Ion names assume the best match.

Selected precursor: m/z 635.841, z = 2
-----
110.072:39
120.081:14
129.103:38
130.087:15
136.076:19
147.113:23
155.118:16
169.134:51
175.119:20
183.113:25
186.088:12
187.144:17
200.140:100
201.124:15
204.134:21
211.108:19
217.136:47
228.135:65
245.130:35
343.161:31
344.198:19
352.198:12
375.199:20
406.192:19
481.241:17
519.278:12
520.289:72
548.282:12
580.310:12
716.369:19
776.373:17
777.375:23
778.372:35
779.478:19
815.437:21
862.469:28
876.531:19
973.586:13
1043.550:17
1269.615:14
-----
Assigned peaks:
mz,ion
147.11,y1+
375.20,y3+
716.37,y6+
815.44,y7+
1043.55,y9+
228.14,b2+
343.16,b3+
129.10,y1-H2O+
130.09,y1-NH3+
211.11,b2-NH3+
200.14,a2+
Candidate: NLDIVNNLNNK
ID confidence: near certain, 99%
Formula: C53H91N17O19 | Theoretical neutral mass: 1269.6677 Da | Cleavages seen: 6 of 10 | Precursor neutral mass: 1269.667 Da | Residues the ladder does not order: N1-L2, N6-L8

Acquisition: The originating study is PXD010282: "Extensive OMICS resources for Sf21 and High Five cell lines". The study's record names Spodoptera frugiperda and Trichoplusia ni. Sample details: strain: Sf21; material: cells; extract: tryptic peptides, high pH reversed-phase prefractionated; method: MaxQuant Andromeda peak list, HCD FTMS. Protease used: trypsin. Processing: isotope clusters collapsed and converted to charge 1; other peaks left as measured.